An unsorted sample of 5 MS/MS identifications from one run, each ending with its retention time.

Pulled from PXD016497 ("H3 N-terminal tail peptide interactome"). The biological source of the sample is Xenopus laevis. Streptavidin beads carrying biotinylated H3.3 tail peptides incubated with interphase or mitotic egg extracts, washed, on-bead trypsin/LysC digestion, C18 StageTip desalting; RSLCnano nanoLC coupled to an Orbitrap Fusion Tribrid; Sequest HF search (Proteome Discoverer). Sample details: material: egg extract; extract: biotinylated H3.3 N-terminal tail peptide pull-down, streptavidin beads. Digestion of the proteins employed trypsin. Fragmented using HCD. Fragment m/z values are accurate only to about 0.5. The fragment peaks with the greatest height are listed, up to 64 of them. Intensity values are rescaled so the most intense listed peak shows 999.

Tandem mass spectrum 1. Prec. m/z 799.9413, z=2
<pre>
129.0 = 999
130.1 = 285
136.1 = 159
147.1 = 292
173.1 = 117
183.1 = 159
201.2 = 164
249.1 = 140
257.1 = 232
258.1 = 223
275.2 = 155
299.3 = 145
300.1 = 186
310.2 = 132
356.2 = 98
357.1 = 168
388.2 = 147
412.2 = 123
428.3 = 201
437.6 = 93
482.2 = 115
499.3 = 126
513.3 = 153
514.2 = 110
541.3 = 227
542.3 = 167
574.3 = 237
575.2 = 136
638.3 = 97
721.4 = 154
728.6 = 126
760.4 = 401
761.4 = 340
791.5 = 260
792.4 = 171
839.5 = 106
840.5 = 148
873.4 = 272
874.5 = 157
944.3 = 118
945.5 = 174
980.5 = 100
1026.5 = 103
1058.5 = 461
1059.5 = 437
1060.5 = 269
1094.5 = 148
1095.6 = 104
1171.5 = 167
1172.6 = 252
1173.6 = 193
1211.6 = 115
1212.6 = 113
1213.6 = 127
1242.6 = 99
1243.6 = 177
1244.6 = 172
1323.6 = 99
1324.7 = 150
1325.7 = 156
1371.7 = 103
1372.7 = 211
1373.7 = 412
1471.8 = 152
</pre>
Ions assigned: 147.1 y_1+ +K, 275.2 y_2+ +Q, 388.2 y_3+ +L, 574.3 y_5+ +GE, 760.4 y_7+ +GE, 873.4 y_8+ +L, 944.3 y_9+ +A, 1058.5 y_10+ +N, 1171.5 y_11+ +I, 1242.6 y_12+ +A, 1371.7 y_13+ +E, 357.1 b_3+ +KVE, 541.3 b_5+ +AI, 839.5 b_8+ +NAL, 1211.6 b_12+, 1324.7 b_13+ +L, 129.0 y_1-H2O+, 257.1 y_2-H2O+, 499.3 y_4-H2O+, 638.3 b_6-NH3+, 513.3 a_5+, 428.3 b_4+ or y_8-H2O++, 874.5 y_8+ isotope, 1325.7 b_13+ isotope
Peptide candidates:
* KVEAINALGEGELQK	almost certain
Retention time: 32.4 min

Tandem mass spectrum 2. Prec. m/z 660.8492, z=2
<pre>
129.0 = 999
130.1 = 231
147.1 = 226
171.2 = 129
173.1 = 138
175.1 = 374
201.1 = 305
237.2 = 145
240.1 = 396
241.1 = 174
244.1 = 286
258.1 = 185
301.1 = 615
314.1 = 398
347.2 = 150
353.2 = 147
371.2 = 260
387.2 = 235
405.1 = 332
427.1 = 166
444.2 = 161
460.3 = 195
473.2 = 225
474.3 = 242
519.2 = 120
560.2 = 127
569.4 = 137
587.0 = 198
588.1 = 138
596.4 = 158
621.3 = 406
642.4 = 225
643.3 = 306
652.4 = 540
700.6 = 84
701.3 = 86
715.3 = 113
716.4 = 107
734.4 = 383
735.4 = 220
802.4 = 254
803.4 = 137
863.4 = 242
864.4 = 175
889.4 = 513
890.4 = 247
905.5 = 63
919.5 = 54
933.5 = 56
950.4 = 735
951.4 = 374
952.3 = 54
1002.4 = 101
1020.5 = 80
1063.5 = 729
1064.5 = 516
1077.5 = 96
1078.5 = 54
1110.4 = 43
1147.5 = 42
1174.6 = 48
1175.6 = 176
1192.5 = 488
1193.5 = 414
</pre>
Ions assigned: 175.1 y_1+ +R, 474.3 y_4+ +GNQ, 621.3 y_5+ +F, 734.4 y_6+ +L, 863.4 y_7+ +E, 950.4 y_8+ +S, 1063.5 y_9+ +L, 1192.5 y_10+ +E, 258.1 b_2+ +KE, 371.2 b_3+ +L, 933.5 y_8-NH3+, 1174.6 y_10-H2O+, 1175.6 y_10-NH3+, 240.1 b_2-H2O+, 353.2 b_3-H2O+, 735.4 y_6+ isotope, 951.4 y_8+ isotope, 1064.5 y_9+ isotope, 1193.5 y_10+ isotope
Peptide candidates:
* KELSELFGNQR	almost certain
Retention time: 29.4 min

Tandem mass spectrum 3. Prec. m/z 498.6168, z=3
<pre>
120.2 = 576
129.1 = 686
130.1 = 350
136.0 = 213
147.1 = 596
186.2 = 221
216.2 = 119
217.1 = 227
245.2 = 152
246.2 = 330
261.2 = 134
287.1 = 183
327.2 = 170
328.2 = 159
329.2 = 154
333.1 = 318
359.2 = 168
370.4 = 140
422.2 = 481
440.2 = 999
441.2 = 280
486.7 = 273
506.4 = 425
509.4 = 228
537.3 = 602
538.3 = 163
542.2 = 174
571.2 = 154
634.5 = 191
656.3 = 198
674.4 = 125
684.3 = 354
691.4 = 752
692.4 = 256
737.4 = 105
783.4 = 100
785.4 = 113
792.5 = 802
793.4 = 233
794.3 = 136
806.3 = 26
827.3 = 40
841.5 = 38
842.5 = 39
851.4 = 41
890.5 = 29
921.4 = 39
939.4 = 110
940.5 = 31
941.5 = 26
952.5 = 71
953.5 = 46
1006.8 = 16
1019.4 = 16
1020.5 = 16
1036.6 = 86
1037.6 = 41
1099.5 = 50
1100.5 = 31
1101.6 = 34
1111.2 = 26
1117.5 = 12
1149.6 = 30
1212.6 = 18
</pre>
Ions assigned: 147.1 y_1+ +K, 246.2 y_2+ +V, 359.2 y_3+ +L, 506.4 y_4+ +F, 634.5 y_5+ +Q, 691.4 y_6+ +G, 792.5 y_7+ +T, 939.4 y_8+ +F, 1036.6 y_9+ +P, 1149.6 y_10+ +I, 217.1 b_2+ +ES, 129.1 y_1-H2O+, 921.4 y_8-H2O+, 327.2 b_3-H2O+, 440.2 b_4-H2O+, 537.3 b_5-H2O+, 785.4 b_7-H2O+, 842.5 b_8-H2O+, 1117.5 b_10-H2O+, 422.2 b_8-H2O++ or b_8-NH3++, 120.2 imm. F, 692.4 y_6+ isotope, 793.4 y_7+ isotope, 940.5 y_8+ isotope, 1037.6 y_9+ isotope
Peptide candidates:
* ESKIPFTGQFLVK	almost certain
Retention time: 57.3 min

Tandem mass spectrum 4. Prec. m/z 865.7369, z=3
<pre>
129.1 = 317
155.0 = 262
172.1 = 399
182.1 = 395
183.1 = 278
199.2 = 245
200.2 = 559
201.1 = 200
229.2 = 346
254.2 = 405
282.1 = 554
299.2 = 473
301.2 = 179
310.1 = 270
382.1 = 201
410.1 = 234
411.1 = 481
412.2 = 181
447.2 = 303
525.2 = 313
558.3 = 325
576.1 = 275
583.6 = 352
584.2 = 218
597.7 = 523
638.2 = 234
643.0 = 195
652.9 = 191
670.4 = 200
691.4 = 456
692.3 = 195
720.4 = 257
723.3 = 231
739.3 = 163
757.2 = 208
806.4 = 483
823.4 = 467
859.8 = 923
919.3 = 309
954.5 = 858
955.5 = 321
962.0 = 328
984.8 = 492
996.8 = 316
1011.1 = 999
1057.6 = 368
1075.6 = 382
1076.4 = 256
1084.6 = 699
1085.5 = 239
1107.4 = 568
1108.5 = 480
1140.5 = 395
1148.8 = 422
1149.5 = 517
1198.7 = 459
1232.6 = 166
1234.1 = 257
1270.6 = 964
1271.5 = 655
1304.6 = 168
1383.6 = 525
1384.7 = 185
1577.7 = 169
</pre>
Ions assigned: 310.1 y_2+ +YK, 447.2 y_3+ +H, 576.1 y_4+ +E, 691.4 y_5+ +D, 806.4 y_6+ +D, 919.3 y_7+ +I, 1107.4 y_9+ +ST, 1270.6 y_10+ +Y, 1383.6 y_11+ +I, 1577.7 y_13+ +GH, 954.5 y_16++ +SNE, 1084.6 y_18++ +FL, 1148.8 y_19++ +E, 1198.7 y_20++ +V, 1234.1 y_21++ +A, 823.4 y_21+++, 200.2 b_2+ +QA, 299.2 b_3+ +V, 129.1 y_1-H2O+, 182.1 b_2-H2O+, 410.1 b_4-H2O+, 670.4 b_6-H2O+, 1057.6 b_10-H2O+, 172.1 a_2+, 859.8 p-H2O+++, 1108.5 y_9+ isotope, 1271.5 y_10+ isotope, 1384.7 y_11+ isotope
Peptide candidates:
* QAVEFLSNEGHIYSTIDDEHYK	almost certain
Retention time: 53.3 min

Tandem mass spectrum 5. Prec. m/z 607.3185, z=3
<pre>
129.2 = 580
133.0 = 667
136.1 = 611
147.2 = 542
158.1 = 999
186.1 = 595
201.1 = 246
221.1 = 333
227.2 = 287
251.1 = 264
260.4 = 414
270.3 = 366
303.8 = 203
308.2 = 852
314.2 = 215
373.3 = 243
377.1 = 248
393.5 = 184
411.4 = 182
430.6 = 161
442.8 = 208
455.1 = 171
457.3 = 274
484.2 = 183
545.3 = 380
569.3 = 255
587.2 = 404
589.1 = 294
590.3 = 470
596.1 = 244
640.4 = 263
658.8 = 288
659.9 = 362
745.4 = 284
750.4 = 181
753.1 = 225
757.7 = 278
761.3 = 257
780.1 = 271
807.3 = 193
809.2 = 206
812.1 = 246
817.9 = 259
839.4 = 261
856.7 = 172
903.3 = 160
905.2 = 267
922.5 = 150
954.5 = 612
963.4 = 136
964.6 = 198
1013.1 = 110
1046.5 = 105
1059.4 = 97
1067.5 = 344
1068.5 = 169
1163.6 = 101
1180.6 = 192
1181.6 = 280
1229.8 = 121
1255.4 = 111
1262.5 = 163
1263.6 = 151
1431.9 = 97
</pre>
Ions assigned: 147.2 y_1+ +K, 260.4 y_2+ +L, 373.3 y_3+ +I, 545.3 y_5+ +GD, 839.4 y_7+ +YM, 954.5 y_8+ +D, 1067.5 y_9+ +I, 1180.6 y_10+ +L, 817.9 y_14++, 186.1 b_2+ +NA, 640.4 b_6+, 377.1 b_7++ +L, 129.2 y_1-H2O+, 1163.6 y_10-NH3+, 809.2 y_14-H2O++, 158.1 a_2+, 136.1 imm. Y, 1068.5 y_9+ isotope
Peptide candidates:
* NAFGLHLIDYMGDILK	almost certain
Retention time: 99.5 min